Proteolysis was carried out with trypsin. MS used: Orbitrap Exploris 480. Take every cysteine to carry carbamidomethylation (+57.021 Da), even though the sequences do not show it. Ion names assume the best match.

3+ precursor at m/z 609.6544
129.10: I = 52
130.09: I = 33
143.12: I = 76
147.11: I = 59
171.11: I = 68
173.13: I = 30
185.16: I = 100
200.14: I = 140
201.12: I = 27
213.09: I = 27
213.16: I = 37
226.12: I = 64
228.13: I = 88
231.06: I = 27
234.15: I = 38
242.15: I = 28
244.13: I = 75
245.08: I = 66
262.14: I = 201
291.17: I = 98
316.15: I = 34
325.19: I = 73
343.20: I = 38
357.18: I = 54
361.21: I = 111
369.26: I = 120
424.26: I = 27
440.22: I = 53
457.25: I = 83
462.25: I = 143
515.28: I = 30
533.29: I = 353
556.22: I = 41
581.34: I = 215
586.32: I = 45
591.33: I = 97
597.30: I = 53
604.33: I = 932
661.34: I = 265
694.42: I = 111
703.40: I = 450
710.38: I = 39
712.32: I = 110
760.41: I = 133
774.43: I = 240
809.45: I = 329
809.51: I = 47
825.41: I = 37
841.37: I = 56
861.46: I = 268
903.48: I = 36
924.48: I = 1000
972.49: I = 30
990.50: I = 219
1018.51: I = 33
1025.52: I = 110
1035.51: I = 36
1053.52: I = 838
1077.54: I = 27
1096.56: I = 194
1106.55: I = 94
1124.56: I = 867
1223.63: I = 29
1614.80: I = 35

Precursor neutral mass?
1825.941 Da, from (m/z − 1.00728) × 3.

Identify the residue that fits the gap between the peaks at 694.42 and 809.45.
Gap of 115.03 observed, consistent with residue mass 115.03 for aspartate (D).

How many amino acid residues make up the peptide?
Length: 17 residues.

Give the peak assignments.
y1-H2O 129.10; y1-NH3 130.09; internal AV-CO 143.12; y1 147.11; internal AV 171.11; internal TV-CO 173.13; a2 185.16; internal TV 201.12; internal PD 213.09; b2 213.16; internal DD 231.06; internal AVA 242.15; y2-H2O 244.13; internal DE 245.08; y2 262.14; internal TVD 316.15; y3-H2O 343.20; y3 361.21; b3 369.26; y4 462.25; y5-H2O 515.28; y5 533.29; internal PDLDD 556.22; b5 581.34; y6-H2O 586.32; y6 604.33; b6 694.42; y7 703.40; y8 774.43; b7 809.45; y9 903.48; b8 924.48; y10 1018.51; b9-H2O 1035.51; b9 1053.52; a10 1096.56; b10-H2O 1106.55; b10 1124.56; b11 1223.63; y15 1614.80

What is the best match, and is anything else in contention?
{"VIRPDLDDEAVAATVDK": 0.99}